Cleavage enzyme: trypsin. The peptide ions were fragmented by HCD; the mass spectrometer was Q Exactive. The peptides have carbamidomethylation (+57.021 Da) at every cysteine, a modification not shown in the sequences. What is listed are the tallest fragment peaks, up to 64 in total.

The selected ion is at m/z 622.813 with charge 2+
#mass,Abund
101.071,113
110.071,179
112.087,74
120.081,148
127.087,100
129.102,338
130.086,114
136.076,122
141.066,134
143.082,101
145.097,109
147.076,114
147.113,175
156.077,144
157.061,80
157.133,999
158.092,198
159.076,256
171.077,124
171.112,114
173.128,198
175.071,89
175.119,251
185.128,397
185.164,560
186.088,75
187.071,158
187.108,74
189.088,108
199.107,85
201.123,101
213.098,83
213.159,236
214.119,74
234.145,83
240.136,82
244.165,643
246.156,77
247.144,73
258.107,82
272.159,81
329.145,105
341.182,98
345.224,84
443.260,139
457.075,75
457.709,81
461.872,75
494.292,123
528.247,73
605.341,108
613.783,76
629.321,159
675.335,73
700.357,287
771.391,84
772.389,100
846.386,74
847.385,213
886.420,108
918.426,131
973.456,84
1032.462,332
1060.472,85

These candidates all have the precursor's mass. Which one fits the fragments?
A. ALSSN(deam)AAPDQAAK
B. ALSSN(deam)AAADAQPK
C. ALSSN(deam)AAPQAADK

B; ALSSN(deam)AAADAQPK.

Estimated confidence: 98%
Peak annotations: 101.071 imm(Q), 129.102 y1-H2O, 130.086 y1-NH3, 147.113 y1, 157.133 a2, 185.128 b2, 214.119 AAA internal, 244.165 y2, 258.107 N(deam)AA internal, 272.159 b3, 329.145 N(deam)AAA internal, 341.182 b4-H2O, 443.260 y4, 629.321 y6, 700.357 y7, 771.391 y8, 886.420 y9, 973.456 y10, 1060.472 y11